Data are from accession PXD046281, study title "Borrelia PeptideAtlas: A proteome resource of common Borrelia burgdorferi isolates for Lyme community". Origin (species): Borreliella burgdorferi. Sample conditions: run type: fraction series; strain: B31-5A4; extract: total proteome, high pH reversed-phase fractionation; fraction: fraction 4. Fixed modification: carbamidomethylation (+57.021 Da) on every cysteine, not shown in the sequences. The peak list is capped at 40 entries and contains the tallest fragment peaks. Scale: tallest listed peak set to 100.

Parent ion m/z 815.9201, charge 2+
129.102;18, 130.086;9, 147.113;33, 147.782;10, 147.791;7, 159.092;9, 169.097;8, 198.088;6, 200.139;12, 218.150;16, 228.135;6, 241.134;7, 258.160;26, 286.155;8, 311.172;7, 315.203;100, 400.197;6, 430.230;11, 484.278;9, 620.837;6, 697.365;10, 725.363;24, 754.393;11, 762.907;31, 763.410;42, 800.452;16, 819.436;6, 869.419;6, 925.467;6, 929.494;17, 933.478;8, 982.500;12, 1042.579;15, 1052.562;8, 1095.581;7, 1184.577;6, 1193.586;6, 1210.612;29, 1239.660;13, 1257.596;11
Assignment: [Acetyl]-WVNM[Oxidation]IESGIIDPAK
How sure: tentative
Also possible: [Acetyl]-W[Oxidation]VNMIESGIIDPAK, doubtful
Same sequence; the site is what is uncertain.
Precursor neutral mass: 1629.826 Da
Matched peaks under the best match:
y1 147.113
y2 218.150
y3 315.203
y4 430.230
y8 800.452
y9 929.494
y10 1042.579
y1-H2O 129.102
y1-NH3 130.086
y2-H2O 200.139
y12-CH4SO 1239.660
b10-NH3 1184.577
immonium W 159.092